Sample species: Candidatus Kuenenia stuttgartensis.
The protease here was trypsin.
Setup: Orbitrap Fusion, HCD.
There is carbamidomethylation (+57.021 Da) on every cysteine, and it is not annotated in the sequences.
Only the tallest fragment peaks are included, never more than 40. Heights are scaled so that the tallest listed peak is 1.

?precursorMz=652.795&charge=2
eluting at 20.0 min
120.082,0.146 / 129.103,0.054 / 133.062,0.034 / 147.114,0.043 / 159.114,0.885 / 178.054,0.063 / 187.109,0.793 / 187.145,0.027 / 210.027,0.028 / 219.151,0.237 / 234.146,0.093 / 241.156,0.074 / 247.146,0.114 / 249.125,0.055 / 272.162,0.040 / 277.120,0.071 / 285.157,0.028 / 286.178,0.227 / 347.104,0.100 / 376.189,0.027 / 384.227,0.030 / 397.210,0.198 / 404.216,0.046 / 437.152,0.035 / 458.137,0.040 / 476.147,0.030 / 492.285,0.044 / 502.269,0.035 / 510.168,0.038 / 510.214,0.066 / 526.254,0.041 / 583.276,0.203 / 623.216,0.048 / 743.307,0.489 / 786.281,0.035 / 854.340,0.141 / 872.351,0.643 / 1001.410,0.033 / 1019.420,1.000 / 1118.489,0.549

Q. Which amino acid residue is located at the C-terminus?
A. Lysine, written K.

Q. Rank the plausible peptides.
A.
#1 SVVFECGEYSK: 99%

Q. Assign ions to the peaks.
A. imm F (120.082), y1-H2O (129.103), y1 (147.114), a2 (159.114), b2 (187.109), int. VF-CO (219.151), y2 (234.146), int. VF (247.146), int. FE-CO (249.125), int. FE (277.120), b3 (286.178), int. ECG (347.104), int. VFE (376.189), y3 (397.210), int. FEC (437.152), int. ECGE (476.147), int. CGEY (510.168), y8^2 (510.214), y4 (526.254), y5 (583.276), y6 (743.307), y7-H2O (854.340), y7 (872.351), y8-H2O (1001.410), y8 (1019.420), y9 (1118.489)

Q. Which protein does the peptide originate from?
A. Uncharacterized protein (kuste3558, Q1Q2S9, Kuenenia stuttgartiensis), residues 197 to 207; the same sequence is also encoded elsewhere (other genes: 2).

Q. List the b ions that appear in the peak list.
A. b2 and b3.

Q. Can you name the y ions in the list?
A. y1, y2, y3, y4, y5, y6, y7, y8 and y9.